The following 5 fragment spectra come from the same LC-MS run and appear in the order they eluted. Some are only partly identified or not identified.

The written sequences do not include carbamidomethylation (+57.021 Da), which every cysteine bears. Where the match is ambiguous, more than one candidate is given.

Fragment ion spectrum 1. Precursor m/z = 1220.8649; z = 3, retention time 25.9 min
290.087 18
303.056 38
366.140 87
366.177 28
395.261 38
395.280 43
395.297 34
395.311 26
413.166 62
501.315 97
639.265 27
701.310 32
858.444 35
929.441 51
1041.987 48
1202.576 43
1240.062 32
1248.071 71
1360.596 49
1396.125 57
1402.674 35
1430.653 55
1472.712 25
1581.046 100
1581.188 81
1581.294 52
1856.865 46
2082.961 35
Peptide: AQETEAAPS(ph)QAPADEPEPESAAAQSQENQDTRPK isolated at M+2
Certainty: 0.55
Peak annotations: 413.17 -> b4-NH3, 501.32 -> y4, 639.27 -> int. PADEPE, 701.31 -> b7, 858.44 -> y7, 1041.99 -> y19^2, 1202.58 -> y10, 1248.07 -> y23^2, 1430.65 -> y27-H3PO4^2, 1472.71 -> y13, 1856.87 -> y17, 2082.96 -> y19

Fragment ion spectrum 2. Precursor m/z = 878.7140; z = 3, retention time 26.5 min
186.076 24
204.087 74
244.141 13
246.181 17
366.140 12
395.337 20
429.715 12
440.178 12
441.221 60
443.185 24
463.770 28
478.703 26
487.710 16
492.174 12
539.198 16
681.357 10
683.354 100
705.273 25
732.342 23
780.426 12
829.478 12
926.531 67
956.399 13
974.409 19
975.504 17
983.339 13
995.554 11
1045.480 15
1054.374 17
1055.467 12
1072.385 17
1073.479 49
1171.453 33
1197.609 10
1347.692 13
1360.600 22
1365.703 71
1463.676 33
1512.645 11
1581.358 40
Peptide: RSS(ph)QPS(ph)PTAVPASDS(ph)PPTKQEVK
Certainty: 0.60
Next best: RS(ph)SQPS(ph)PTAVPASDS(ph)PPTKQEVK 0.25
Same sequence; the site is what is uncertain.
Peak annotations (top candidate): 244.14 -> b2, 246.18 -> y2, 441.22 -> b4-H3PO4, 463.77 -> y8^2, 487.71 -> b9-H3PO4^2, 492.17 -> b8-H2O^2, 539.20 -> b4, 681.36 -> int. PPTKQE, 683.35 -> y13-H3PO4^2, 705.27 -> b6-H3PO4, 732.34 -> y13^2, 829.48 -> y7, 926.53 -> y8, 974.41 -> b9-H3PO4, 983.34 -> b8-H2O, 995.55 -> y9-H3PO4, 1054.37 -> b9-H2O, 1072.39 -> b9, 1073.48 -> b10-H3PO4, 1171.45 -> b10, 1197.61 -> y11-H3PO4, 1365.70 -> y13-H3PO4, 1463.68 -> y13

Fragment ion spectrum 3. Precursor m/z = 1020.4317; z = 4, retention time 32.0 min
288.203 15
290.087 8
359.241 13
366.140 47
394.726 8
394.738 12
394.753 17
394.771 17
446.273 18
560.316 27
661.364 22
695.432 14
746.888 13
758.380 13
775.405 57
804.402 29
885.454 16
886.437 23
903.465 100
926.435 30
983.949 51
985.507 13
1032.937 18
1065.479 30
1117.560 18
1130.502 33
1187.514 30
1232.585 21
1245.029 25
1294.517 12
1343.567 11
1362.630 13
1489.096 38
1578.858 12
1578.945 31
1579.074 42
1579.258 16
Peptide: SRVPVRPPQQYS(ph)DDEDDYEDDEEDDVQNTNSALR isolated at M+2
Certainty: 0.95
Peak annotations: 288.20 -> y2, 359.24 -> y3, 446.27 -> y4, 560.32 -> y5, 661.36 -> y6, 695.43 -> b6, 746.89 -> b13-H3PO4^2, 758.38 -> y7-NH3, 775.41 -> y7, 804.40 -> b14-H3PO4^2, 885.45 -> y8-H2O, 886.44 -> y8-NH3, 903.47 -> y8, 926.44 -> b16-H3PO4^2, 983.95 -> b17-H3PO4^2, 985.51 -> y9-NH3, 1032.94 -> b17^2, 1065.48 -> b18-H3PO4^2, 1117.56 -> y10, 1187.51 -> b20-H3PO4^2, 1232.59 -> y11, 1245.03 -> b21-H3PO4^2, 1489.10 -> b25-H3PO4^2

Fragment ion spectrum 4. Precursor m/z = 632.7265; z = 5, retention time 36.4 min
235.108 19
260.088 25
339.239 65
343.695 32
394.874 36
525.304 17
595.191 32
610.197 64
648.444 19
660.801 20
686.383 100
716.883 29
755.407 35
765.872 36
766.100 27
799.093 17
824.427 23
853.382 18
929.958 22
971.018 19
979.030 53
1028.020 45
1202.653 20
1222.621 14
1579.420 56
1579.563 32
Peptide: ASDGSFSLPLKPVISQPIHDSKS(ph)PGASNLK isolated at M+2
Certainty: 0.60
Peak annotations: 235.11 -> int. SF, 260.09 -> int. SDG, 339.24 -> int. PLK, 343.70 -> y7^2, 525.30 -> int. PVISQ, 648.44 -> int. PLKPVI, 660.80 -> y12^2, 686.38 -> y7, 716.88 -> y14-H3PO4^2, 755.41 -> y8-H3PO4, 765.87 -> y14^2, 824.43 -> y16-H3PO4^2, 853.38 -> y8, 929.96 -> y17^2, 979.03 -> b19-H2O^2, 1028.02 -> y19^2, 1222.62 -> y12-H3PO4

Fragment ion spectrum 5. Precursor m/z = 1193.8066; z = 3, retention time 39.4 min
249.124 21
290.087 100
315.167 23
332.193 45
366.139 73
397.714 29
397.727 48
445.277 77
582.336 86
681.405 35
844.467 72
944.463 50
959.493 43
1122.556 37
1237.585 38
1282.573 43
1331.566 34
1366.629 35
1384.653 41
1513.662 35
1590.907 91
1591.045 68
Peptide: FTSQDS(ph)PDGQYENSEGGWM(ox)EDYDYVHLQGK isolated at M+1
Certainty: 0.60
Next best: FTSQDSPDGQYENS(ph)EGGWM(ox)EDYDYVHLQGK isolated at M+1 0.20; FTS(ph)QDSPDGQYENSEGGWM(ox)EDYDYVHLQGK isolated at M+1 0.10
Same sequence; the site is what is uncertain.
Peak annotations (top candidate): 249.12 -> b2, 315.17 -> y3-NH3, 332.19 -> y3, 445.28 -> y4, 582.34 -> y5, 681.41 -> y6, 844.47 -> y7, 959.49 -> y8, 1122.56 -> y9, 1237.59 -> y10, 1366.63 -> y11, 1513.66 -> y12

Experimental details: The sample is from Homo sapiens. Experimental condition: strain: U2OS; material: cells; genotype: stable HA-RelA expression; treatment: etoposide; dose: 50 µM; time: 120 min; medium: DMEM with 10% FBS; extract: anti-HA RelA immunoprecipitation, TiO2 phosphopeptide enrichment. Peptides were generated by digestion with trypsin. Instrument: Q Exactive HF; fragmentation: HCD.